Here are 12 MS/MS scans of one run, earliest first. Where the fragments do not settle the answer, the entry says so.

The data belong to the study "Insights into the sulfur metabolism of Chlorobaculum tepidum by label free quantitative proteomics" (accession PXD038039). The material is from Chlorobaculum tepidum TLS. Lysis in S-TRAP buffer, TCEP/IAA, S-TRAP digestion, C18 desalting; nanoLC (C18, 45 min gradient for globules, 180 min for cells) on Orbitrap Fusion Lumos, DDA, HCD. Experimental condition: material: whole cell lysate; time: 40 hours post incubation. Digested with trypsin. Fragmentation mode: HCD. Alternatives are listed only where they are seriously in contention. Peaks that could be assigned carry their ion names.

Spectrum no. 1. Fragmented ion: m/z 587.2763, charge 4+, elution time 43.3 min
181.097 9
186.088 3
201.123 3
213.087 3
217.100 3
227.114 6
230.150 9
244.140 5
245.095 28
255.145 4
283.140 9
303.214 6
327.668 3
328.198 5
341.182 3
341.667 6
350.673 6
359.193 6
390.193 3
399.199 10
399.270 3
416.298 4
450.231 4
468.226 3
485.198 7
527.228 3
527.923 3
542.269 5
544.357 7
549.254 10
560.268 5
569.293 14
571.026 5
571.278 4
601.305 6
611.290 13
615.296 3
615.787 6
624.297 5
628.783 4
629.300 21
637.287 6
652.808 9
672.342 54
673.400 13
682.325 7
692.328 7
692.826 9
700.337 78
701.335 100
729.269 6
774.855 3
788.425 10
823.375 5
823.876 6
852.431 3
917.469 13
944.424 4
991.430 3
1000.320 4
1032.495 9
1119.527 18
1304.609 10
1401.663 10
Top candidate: not identified
Observed mass: 2345.076 Da
Part of the spectrum fits: SRPSGGSAPM[Oxidation]PGQSDEDEQIRK/4 at m/z 587.02, with 244.140 b(2) | 303.214 y(2) | 416.298 y(3) | 542.269 b(6) | 544.357 y(4) | 629.300 b(7) | 673.400 y(5) | 700.337 b(8) | 788.425 y(6) | 917.469 y(7) | 944.424 b(10) | 1032.495 y(8) | 1119.527 y(9) | 1304.609 y(11) | 1401.663 y(12)

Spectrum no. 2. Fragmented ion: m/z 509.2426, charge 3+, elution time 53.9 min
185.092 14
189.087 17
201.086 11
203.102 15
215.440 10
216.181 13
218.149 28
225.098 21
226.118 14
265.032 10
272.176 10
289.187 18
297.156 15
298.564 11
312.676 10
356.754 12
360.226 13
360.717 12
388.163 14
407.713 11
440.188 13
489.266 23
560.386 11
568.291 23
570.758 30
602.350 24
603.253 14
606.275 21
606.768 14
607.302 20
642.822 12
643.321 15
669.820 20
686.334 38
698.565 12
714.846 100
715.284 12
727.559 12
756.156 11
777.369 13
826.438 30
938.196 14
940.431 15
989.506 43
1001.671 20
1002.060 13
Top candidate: unknown
Observed mass: 1524.706 Da
Part of the spectrum fits: VGSASHYSHLEAAAK/3 at m/z 509.92, with 218.149 y(2) | 289.187 y(3) | 360.226 y(4) | 489.266 y(5) | 602.350 y(6) | 826.438 y(8) | 989.506 y(9)

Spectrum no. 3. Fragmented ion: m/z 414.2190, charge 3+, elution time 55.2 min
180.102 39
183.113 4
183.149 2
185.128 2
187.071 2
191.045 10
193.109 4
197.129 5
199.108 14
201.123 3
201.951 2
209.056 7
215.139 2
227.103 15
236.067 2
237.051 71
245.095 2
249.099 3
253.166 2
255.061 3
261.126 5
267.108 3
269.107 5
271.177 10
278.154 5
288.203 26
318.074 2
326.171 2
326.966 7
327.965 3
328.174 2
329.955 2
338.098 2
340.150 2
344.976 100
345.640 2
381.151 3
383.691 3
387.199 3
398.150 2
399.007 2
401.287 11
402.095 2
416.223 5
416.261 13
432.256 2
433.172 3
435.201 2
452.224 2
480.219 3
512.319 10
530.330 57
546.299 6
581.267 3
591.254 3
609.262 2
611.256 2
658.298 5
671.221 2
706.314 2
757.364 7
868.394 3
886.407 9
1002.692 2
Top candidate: unknown
Observed mass: 1239.635 Da

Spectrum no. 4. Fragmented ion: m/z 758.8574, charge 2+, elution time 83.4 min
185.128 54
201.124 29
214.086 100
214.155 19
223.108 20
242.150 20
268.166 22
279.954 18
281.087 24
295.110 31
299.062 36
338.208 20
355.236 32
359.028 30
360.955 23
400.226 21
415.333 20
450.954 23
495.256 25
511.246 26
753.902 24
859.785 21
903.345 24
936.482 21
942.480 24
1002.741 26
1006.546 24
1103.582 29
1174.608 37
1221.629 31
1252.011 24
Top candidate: unknown
Observed mass: 1515.700 Da

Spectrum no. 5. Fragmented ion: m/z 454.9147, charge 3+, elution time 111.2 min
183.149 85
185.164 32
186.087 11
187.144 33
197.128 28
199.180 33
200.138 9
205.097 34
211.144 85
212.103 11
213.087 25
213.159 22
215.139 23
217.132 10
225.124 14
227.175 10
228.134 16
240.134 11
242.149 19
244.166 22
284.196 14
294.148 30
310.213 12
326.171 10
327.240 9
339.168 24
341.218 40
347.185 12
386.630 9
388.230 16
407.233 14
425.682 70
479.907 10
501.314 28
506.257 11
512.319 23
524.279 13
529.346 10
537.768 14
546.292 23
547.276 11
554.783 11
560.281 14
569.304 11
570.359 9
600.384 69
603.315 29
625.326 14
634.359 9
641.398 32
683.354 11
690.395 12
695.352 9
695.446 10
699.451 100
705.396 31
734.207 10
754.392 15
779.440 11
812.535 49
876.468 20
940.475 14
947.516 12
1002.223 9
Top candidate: no reliable match
Observed mass: 1361.722 Da

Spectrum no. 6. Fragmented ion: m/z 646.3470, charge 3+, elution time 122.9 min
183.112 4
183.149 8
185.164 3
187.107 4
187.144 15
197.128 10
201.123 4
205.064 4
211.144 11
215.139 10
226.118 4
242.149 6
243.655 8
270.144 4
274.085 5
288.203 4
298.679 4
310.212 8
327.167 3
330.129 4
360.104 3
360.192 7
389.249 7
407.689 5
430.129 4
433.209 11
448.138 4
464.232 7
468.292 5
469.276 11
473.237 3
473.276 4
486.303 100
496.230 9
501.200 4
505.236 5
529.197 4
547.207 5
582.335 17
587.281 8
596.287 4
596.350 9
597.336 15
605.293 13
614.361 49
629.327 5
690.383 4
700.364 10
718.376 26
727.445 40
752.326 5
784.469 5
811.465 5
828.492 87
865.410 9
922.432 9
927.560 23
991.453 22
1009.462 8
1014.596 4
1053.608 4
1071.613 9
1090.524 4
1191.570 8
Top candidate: no reliable match
Observed mass: 1936.019 Da

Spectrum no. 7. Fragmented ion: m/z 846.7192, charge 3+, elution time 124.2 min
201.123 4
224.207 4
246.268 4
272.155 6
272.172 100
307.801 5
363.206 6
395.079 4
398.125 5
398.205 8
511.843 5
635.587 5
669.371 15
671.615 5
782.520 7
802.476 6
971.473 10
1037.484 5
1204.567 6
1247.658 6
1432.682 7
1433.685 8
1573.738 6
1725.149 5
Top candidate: no reliable match
Observed mass: 2537.136 Da

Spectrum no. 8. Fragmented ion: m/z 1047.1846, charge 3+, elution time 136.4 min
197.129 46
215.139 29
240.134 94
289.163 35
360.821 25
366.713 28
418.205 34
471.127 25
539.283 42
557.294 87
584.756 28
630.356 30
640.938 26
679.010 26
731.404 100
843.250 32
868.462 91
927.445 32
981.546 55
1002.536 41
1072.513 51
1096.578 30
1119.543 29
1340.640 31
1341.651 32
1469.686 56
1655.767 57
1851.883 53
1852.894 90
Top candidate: no peptide assigned
Observed mass: 3138.532 Da
Part of the spectrum fits: AVEKEIESGELTPVWEDEDIHTVIENR/3 at m/z 1046.51, with 289.163 y(2) | 418.205 y(3) | 557.294 b(5) | 630.356 y(5) | 731.404 y(6) | 868.462 y(7) | 981.546 y(8) | 1072.513 b(10) | 1096.578 y(9) | 1340.640 y(11) | 1469.686 y(12) | 1655.767 y(13) | 1851.883 y(15)

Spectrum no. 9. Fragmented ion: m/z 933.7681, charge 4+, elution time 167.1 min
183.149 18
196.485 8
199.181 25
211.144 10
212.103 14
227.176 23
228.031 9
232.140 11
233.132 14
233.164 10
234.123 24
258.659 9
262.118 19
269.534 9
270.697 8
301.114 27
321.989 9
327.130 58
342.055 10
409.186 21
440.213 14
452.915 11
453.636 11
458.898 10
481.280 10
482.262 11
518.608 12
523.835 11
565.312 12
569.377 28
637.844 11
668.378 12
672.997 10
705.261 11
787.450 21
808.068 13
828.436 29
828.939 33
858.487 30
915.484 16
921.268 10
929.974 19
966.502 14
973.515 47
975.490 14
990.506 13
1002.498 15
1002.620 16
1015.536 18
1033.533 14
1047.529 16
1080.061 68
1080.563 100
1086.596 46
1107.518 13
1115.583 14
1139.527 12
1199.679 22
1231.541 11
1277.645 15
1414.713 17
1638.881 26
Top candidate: unidentified
Observed mass: 3731.043 Da
Part of the spectrum fits: TRPELAM[Oxidation]VDSDKGITNLHVPNDIIIDASMPVVVR/4 at m/z 933.74, with 569.377 y(5) | 787.450 y(7) | 858.487 y(8) | 973.515 y(9) | 1086.596 y(10) | 1199.679 y(11) | 1638.881 y(15)

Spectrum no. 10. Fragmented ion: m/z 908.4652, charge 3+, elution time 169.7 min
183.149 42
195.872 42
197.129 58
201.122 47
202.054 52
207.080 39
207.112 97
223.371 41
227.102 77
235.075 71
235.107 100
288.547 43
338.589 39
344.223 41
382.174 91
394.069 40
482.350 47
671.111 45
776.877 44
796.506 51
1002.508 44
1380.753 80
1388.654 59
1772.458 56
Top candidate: unassigned
Observed mass: 2722.374 Da

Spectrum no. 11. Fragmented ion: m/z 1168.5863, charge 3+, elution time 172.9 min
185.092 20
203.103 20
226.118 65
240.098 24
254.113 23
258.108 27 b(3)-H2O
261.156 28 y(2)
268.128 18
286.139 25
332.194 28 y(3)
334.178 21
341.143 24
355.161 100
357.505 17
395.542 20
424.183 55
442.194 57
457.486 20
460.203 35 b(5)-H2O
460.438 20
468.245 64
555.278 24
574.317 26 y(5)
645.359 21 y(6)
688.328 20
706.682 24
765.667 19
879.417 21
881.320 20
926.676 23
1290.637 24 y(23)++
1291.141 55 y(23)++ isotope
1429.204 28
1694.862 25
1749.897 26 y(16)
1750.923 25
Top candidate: SSTTTIGYLPQEISFEGDLDKTALQYALEANK (prob. 0.60); another sequence or form (prob. 0.40)
Observed mass: 3502.737 Da

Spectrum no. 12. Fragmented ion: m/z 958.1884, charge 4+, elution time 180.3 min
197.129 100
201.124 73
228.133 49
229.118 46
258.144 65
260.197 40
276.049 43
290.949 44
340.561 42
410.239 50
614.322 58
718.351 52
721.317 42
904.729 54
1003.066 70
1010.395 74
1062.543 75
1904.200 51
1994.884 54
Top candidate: no confident match
Observed mass: 3828.724 Da